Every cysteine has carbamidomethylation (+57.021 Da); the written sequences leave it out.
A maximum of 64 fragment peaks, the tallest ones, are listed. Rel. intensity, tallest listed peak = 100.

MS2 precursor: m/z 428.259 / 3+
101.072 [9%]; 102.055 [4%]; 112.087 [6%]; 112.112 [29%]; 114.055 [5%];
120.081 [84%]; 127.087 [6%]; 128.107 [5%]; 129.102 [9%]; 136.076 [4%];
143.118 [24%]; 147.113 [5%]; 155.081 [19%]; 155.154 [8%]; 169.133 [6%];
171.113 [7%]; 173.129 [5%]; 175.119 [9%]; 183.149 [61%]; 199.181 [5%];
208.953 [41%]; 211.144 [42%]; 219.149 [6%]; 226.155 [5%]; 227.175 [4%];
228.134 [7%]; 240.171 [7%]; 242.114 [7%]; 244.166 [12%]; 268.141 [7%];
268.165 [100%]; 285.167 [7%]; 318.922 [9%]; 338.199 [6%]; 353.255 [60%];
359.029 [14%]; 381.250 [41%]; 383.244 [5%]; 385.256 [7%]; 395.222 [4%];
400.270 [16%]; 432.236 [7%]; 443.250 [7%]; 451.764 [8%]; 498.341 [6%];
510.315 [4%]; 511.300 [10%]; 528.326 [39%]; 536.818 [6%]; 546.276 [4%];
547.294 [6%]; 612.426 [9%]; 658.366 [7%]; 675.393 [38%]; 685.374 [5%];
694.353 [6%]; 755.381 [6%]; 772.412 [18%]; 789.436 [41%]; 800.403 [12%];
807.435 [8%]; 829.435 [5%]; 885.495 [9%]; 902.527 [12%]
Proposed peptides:
1. [Delta:H(2)C(2)]-LAGIINFQRPK (confidence 90%)
Monoisotopic mass: 1281.7557 Da
Source protein: 26S proteasome non-ATPase regulatory subunit 12 (PSMD12, O00232)
Taxon: Homo sapiens
Ions assigned:
imm Q: 101.072
imm R-NH3: 112.087
a1: 112.112
imm F: 120.081
y1-H2O: 129.102
internal-GI-CO: 143.118
y1: 147.113
internal-GI: 171.113
a2: 183.149
internal-II-CO: 199.181
b2: 211.144
y2-H2O: 226.155
internal-II: 227.175
internal-IN: 228.134
a3: 240.171
y2: 244.166
b3: 268.165
internal-QR: 285.167
y5++: 338.199
a4: 353.255
b4: 381.250
y3-NH3: 383.244
y6++: 395.222
y3: 400.270
internal-FQR: 432.236
y7-NH3++: 443.250
y7++: 451.764
y4-H2O: 510.315
y4-NH3: 511.300
y4: 528.326
y9++: 536.818
internal-NFQR: 546.276
y5-NH3: 658.366
y5: 675.393
y6-NH3: 772.412
y6: 789.436
y7-NH3: 885.495
y7: 902.527

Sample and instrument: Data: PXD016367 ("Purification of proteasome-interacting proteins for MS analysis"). Sample source (organism): Homo sapiens. The study screens for proteins that interact with the proteasome in human HCT116 cells. Cells with an endogenous PSMD6-EGFP-3xFLAG knock-in and untagged wild-type cells were formaldehyde cross-linked, and proteasome complexes were affinity-purified with anti-FLAG beads for LC-MS/MS, with wild type as the background control. Digestion: trypsin. The measurements used Q Exactive as the mass spectrometer and HCD for fragmentation.